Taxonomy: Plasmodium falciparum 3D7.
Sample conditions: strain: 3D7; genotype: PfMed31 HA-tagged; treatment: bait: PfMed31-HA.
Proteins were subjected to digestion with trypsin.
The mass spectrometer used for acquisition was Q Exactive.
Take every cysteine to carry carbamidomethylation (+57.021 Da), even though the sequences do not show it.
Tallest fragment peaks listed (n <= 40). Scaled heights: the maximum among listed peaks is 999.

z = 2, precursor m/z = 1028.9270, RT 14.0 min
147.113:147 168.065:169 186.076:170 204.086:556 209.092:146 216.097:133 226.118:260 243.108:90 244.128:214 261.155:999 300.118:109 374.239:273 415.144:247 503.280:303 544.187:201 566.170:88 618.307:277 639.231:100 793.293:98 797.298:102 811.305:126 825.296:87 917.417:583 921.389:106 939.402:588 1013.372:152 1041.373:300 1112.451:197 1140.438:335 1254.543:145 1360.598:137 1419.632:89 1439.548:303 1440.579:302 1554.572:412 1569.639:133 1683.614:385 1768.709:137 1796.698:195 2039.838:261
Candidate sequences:
1. GSQNTEGESEVPSDDEINK plus a sodium ion in place of a proton (+21.982 Da), site not determined (fairly high)
Organism: Plasmodium falciparum
Assigned peaks: [(147.113, "y_1"), (216.097, "internal SQ"), (243.108, "internal QN"), (244.128, "y_2-NH3"), (261.155, "y_2"), (300.118, "internal PSD"), (374.239, "y_3"), (415.144, "internal PSDD"), (503.280, "y_4"), (544.187, "internal PSDDE"), (618.307, "y_5"), (639.231, "b_6"), (797.298, "a_8"), (825.296, "b_8"), (917.417, "y_8"), (1013.372, "a_10"), (1041.373, "b_10"), (1140.438, "b_11"), (1439.548, "b_14"), (1554.572, "b_15"), (1569.639, "y_14"), (1683.614, "b_16"), (1768.709, "a_17"), (1796.698, "b_17")]